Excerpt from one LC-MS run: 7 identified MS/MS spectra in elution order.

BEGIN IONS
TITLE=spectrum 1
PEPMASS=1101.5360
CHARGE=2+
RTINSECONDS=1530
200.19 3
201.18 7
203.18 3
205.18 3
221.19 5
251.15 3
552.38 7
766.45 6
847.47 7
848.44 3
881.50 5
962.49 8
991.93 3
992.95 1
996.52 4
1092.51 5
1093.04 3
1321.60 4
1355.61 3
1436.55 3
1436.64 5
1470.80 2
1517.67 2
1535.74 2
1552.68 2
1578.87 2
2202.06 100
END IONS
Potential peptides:
- [+304.2054]-RAAEDDEDDDVDTK[+304.2054] (highly likely, 90%)
Peak assignments:
552.38 → y2
766.45 → y4
881.50 → y5
996.52 → y6
1355.61 → y9
847.47 → b5
962.49 → b6
1321.60 → b9
1436.64 → b10
1517.67 → b11-H2O
1093.04 → precursor-NH3 2+

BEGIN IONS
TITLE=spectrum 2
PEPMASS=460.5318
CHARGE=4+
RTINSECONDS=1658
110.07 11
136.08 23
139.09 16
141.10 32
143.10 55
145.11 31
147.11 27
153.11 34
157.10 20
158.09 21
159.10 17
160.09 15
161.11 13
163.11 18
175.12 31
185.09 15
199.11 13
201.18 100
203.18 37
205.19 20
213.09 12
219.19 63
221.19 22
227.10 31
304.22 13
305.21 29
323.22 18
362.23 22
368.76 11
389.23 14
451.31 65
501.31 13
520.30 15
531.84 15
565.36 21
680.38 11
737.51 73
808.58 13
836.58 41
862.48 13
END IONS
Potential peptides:
- [+304.2054]-K[+304.2054]VPEPDNK[+304.2054] (almost certain, 99%)
Peak assignments:
451.31 → y1
565.36 → y2
680.38 → y3
389.23 → y4 2+
737.51 → b1
836.58 → b2
531.84 → b4 2+
808.58 → a2
305.21 → whole tag

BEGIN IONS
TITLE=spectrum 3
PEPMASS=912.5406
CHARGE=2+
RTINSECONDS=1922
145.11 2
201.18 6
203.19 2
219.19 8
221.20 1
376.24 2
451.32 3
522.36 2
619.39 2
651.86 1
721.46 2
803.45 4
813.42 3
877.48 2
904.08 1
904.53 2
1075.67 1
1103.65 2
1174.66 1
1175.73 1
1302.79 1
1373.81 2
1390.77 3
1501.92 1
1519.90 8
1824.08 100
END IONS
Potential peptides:
- [+304.2054]-ASREEILAQAK[+304.2054] (highly likely, 90%)
Peak assignments:
451.32 → y1
522.36 → y2
721.46 → y4
376.24 → b1
619.39 → b3
877.48 → b5
1103.65 → b7
1174.66 → b8
651.86 → b9 2+
1824.08 → precursor

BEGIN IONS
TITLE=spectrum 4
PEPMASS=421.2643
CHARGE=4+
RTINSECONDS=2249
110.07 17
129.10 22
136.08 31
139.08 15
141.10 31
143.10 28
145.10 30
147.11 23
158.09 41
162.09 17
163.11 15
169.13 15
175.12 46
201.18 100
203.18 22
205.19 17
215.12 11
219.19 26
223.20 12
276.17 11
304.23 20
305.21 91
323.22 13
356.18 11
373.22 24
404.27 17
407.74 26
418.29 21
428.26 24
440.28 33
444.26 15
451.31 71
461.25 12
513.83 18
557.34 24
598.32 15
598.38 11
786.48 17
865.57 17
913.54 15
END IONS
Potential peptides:
- [+304.2054]-GRAPQVLVLAPTR (almost certain, 99%)
Peak assignments:
175.12 → y1
276.17 → y2
373.22 → y3
444.26 → y4
557.34 → y5
407.74 → b5 2+
913.54 → b6
513.83 → b7 2+

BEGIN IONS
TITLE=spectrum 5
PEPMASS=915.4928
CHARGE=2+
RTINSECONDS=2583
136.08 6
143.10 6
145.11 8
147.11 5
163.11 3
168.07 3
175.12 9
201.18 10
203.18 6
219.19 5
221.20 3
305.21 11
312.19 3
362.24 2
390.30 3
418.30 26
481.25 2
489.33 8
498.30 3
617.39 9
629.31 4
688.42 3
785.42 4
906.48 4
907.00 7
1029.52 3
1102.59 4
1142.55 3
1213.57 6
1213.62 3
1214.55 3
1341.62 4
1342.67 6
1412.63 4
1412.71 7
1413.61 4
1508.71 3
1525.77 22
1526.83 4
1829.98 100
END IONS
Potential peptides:
- [+304.2054]-LAQANGWGVMVSHR (almost certain, 99%)
Peak assignments:
175.12 → y1
629.31 → y5
785.42 → y7
1142.55 → y10
1213.57 → y11
1412.71 → y13
418.30 → b1
489.33 → b2
617.39 → b3
688.42 → b4
1102.59 → b8
481.25 → y4-NH3
390.30 → a1
906.48 → precursor-H2O 2+
1829.98 → precursor
305.21 → whole tag

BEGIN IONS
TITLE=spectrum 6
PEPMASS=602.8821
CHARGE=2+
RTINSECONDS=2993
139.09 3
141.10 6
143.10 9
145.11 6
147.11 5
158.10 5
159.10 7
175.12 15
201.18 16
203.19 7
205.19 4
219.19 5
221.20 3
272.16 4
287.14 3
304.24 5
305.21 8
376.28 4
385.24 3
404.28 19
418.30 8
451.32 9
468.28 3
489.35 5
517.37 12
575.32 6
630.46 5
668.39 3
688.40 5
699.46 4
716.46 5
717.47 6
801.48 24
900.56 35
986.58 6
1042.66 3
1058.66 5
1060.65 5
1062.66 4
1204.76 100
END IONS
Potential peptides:
- [+304.2054]-VLLSALER (almost certain, 99%)
Peak assignments:
175.12 → y1
575.32 → y5
688.40 → y6
801.48 → y7
404.28 → b1
517.37 → b2
630.46 → b3
158.10 → y1-NH3
287.14 → y2-NH3
699.46 → b4-H2O
376.28 → a1
1204.76 → precursor
272.16 → int LSA

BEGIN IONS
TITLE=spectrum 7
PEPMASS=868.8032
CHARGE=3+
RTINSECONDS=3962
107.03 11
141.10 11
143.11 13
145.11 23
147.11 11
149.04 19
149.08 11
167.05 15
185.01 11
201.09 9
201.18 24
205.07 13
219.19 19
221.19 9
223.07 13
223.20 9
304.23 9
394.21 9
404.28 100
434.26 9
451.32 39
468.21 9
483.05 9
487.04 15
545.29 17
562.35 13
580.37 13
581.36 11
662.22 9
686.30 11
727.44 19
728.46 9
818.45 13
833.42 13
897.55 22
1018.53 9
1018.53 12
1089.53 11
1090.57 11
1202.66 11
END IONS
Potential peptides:
- [+304.2054]-VPSTEAEALASSLM[+15.9949]GLFEK[+304.2054] (highly likely, 90%)
Peak assignments:
451.32 → y1
580.37 → y2
727.44 → y3
897.55 → y5
404.28 → b1
818.45 → b5
1018.53 → b7
1202.66 → b9
562.35 → y2-H2O

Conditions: Taxon: Homo sapiens. Conditions of this sample: strain: Calu-3; material: cells. Digestion was done with trypsin. Mass spectrometer: TripleTOF 5600.